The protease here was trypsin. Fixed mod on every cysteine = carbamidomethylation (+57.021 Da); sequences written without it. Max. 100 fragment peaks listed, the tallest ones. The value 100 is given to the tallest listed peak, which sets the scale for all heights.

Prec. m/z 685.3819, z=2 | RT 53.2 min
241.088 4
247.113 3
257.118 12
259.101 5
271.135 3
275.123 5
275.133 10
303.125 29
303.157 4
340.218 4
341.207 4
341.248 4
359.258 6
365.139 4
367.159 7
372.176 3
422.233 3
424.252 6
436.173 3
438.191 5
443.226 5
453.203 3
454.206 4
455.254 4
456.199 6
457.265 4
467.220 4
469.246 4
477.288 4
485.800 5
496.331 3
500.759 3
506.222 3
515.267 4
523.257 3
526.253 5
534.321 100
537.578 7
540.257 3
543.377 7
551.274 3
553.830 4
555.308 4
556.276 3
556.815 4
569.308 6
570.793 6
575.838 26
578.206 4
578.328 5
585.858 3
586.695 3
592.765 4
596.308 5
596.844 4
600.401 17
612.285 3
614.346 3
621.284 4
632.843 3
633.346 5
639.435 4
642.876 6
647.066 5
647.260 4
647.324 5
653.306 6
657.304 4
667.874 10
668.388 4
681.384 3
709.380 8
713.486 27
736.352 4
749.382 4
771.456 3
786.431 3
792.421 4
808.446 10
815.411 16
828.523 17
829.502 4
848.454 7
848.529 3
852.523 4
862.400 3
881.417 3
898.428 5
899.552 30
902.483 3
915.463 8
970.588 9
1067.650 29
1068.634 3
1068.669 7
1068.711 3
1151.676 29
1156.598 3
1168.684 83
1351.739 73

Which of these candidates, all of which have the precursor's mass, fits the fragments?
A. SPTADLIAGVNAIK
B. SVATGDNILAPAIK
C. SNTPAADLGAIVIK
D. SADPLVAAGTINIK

Answer: C (SNTPAADLGAIVIK).

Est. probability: 99%
Explained peaks: y3 at 359.258; y5 at 543.377; y6 at 600.401; y7 at 713.486; y8 at 828.523; y9 at 899.552; y10 at 970.588; y10++ at 485.800; y11 at 1067.650; y11++ at 534.321; y12 at 1168.684; b3 at 303.125; b10 at 898.428; y10-NH3++ at 477.288; y12-NH3 at 1151.676; y12-H2O++ at 575.838; y13-NH3++ at 633.346; b5-H2O at 453.203; b10-NH3 at 881.417; a3 at 275.133